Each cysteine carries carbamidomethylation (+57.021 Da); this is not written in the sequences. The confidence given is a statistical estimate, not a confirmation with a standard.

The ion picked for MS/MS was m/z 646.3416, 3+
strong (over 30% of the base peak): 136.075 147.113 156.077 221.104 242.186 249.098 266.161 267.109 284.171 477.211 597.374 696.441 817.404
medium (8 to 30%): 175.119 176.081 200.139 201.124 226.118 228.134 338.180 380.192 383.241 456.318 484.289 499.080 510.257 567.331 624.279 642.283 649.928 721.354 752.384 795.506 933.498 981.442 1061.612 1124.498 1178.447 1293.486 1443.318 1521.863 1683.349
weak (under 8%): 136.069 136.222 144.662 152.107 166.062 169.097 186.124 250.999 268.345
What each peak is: 147.11 = y1 +K | 284.17 = y2 +H | 383.24 = y3 +V | 484.29 = y4 +T | 597.37 = y5 +L | 696.44 = y6 +V | 795.51 = y7 +V | 267.11 = b2 +EH | 380.19 = b3 +L | 642.28 = b5 +DF | 266.16 = y2-H2O | 249.10 = b2-H2O | 477.21 = b4-H2O | 624.28 = b5-H2O | 1124.50 = b9-H2O | 200.14 = int(QV-CO) | 201.12 = int(TV) | 228.13 = int(QV) | 338.18 = int(TVH)
Peptide: EHLDFKDEQVVLTVHK
Conf.: near certain, 99%
Calculated monoisotopic mass: 1936.0054 Da; Error: -1.3 ppm; Bonds covered: 10 of 15; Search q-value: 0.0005; From protein: Beta-ketoacyl-[acyl-carrier-protein] synthase III (fabH, O24994); Position in protein: 267-282; Stretches of unproven order: E1-H2, D4-F5, K6-Q9

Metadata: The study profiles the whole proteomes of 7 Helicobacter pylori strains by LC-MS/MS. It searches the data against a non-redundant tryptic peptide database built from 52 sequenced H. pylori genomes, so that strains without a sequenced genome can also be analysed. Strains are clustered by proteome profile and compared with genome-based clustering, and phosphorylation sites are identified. Sample details: organism: Helicobacter pylori. The proteins were cleaved with trypsin.